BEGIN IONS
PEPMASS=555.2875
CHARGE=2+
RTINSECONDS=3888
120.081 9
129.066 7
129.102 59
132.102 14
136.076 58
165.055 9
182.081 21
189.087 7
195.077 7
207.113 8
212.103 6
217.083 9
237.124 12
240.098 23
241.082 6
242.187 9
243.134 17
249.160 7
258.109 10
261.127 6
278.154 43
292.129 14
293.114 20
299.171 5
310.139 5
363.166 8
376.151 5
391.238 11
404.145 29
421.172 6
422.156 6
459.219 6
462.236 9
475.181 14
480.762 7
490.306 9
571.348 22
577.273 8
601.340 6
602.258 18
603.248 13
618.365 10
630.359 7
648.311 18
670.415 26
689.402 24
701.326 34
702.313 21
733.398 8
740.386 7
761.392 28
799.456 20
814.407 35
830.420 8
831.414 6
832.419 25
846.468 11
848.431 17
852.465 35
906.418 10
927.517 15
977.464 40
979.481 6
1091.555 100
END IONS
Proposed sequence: QEYAQVIKM 99%
Calculated monoisotopic mass: 1108.5587 Da
Mass error: +1.6 ppm
Share of listed intensity explained: 45%
Cleavages seen: 7 of 8
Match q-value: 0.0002
Fragment annotation: y2 +KM at 278.154 | y3 +I at 391.238 | y4 +V at 490.306 | y5 +Q at 618.365 | y6 +A at 689.402 | y7 +Y at 852.465 | b2 +QE at 258.109 | b3 +Y at 421.172 | b7 at 832.419 | b8^2 +K at 480.762 | y2-NH3 at 261.127 | y5-NH3 at 601.340 | b2-H2O at 240.098 | b2-NH3 at 241.082 | b3-NH3 at 404.145 | b4-NH3 at 475.181 | b5-H2O at 602.258 | b6-H2O at 701.326 | b6-NH3 at 702.313 | b7-H2O at 814.407 | int IK at 242.187 | int EY at 293.114 | int AQV at 299.171 | int YAQ at 363.166 | int YAQV at 462.236 | immonium Y at 136.076

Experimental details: This sample is of Homo sapiens origin. Proteolytic digestion was not part of the sample preparation. Acquisition instrument: Orbitrap Ascend.